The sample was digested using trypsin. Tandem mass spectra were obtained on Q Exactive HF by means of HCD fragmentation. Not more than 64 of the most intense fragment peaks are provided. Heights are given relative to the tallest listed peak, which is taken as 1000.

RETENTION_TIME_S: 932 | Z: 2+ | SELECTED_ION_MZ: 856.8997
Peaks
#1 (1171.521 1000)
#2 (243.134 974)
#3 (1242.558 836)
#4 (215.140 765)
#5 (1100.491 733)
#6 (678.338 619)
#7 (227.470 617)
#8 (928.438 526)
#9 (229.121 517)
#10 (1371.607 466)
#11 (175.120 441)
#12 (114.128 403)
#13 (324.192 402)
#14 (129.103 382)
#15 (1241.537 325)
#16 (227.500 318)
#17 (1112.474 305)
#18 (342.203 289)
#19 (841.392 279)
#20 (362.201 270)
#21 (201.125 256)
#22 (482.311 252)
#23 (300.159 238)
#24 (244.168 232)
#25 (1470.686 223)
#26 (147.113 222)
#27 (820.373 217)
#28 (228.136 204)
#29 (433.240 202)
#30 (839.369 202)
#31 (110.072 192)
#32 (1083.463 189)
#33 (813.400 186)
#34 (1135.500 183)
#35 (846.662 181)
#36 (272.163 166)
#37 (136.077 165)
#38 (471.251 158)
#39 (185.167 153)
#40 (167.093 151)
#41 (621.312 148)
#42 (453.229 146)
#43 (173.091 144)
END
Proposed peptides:
- ELVEAAD[Carbamidomethyl]SYGSTASQK | high
Modified residues: carbamidomethylation on D7
Chemical formula: C71H113N19O30
Precursor error: -3.0 ppm
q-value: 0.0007
Precursor neutral mass: 1711.785 Da
Residues whose order the peaks leave open: E1-L2, S11-T12, S14-Q15
Ion assignments:
y1-H2O	129.103
imm(Y)	136.077
y1	147.113
int. TA	173.091
a2	215.140
b2	243.134
b3-H2O	324.192
b3	342.203
y3	362.201
y4	433.240
b4-H2O	453.229
b4	471.251
y6	621.312
y7	678.338
y8	841.392
y9	928.438
y10-NH3	1083.463
y10	1100.491
y11	1171.521
y12	1242.558
y13	1371.607
y14	1470.686